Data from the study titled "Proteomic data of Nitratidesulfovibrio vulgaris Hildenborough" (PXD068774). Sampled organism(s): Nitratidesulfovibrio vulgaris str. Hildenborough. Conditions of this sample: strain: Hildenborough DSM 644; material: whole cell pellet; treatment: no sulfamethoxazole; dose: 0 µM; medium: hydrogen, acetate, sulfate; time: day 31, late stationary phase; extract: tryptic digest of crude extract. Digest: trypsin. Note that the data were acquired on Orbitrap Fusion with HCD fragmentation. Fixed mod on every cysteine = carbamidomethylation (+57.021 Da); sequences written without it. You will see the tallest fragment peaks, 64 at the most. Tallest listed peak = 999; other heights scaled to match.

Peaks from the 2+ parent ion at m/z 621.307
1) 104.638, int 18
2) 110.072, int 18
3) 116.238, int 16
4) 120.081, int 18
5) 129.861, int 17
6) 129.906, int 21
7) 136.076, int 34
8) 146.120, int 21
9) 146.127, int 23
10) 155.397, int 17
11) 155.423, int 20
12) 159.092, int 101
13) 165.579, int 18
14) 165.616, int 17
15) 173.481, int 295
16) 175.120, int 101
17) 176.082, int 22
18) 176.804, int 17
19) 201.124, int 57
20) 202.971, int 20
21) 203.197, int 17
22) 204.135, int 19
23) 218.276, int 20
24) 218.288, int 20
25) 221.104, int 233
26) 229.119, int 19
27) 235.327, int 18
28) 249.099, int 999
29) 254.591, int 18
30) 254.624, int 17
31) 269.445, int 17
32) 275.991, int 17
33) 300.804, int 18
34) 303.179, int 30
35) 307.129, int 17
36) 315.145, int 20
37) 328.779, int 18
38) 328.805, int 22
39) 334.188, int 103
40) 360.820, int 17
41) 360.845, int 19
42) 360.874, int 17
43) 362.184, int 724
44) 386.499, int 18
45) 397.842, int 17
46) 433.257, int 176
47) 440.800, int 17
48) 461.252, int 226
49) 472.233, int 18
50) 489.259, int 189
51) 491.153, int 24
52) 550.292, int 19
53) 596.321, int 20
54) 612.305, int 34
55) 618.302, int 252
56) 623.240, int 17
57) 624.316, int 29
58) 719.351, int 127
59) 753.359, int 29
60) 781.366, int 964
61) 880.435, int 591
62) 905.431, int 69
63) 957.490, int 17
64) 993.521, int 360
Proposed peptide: [Gln->pyro-Glu]-QHLVYEWQR - 0.99
Elemental formula: C58H80N16O15 | Monoisotopic mass: 1240.5989 Da | Bond coverage: 7 of 8 | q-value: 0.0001 | Protein: Glycerol kinase (glpK, Q726H4) | Protein's organism: Nitratidesulfovibrio vulgaris | Precursor neutral mass: 1240.599 Da
Fragment ions:
  110.07 H immonium
  136.08 Y immonium
  159.09 W immonium
  175.12 y1
  221.10 a2
  249.10 b2
  303.18 y2
  315.15 internal WQ
  334.19 a3
  362.18 b3
  433.26 a4
  461.25 b4
  472.23 y3-NH3
  489.26 y3
  596.32 a5
  612.31 parent-H2O²⁺
  618.30 y4
  624.32 b5
  753.36 b6
  781.37 y5
  880.44 y6
  993.52 y7